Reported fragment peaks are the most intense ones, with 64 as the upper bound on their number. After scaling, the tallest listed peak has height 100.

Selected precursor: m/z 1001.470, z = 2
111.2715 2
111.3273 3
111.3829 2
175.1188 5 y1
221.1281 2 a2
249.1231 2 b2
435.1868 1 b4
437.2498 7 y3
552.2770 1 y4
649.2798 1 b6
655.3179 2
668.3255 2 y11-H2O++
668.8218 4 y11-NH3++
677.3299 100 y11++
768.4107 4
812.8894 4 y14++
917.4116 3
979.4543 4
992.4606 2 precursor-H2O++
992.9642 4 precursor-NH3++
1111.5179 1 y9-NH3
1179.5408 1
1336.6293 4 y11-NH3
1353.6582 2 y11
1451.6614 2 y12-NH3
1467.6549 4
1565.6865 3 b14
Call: TFEGVDPQTTSMRDVYR (confidence 90%)
Modifications: none
Elemental formula: C85H132N24O30S
Monoisotopic mass: 2000.9262 Da
Intensity explained: 85%
Bond coverage: 7 of 16
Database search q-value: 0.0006
From protein: Rab GDP dissociation inhibitor alpha (GDI1, P31150)
Taxon: Homo sapiens
Measured neutral mass: 2000.925 Da

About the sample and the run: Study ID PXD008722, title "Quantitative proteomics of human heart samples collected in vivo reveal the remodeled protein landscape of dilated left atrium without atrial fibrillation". This one is from Homo sapiens. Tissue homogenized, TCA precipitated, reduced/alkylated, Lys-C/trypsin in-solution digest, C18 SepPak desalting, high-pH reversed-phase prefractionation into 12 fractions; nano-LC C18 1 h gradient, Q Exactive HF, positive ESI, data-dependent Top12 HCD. Experimental condition: material: right atrium biopsy; clinical group: mitral valve regurgitation; fraction: 8. The proteins were cleaved with trypsin. The data were collected using HCD fragmentation.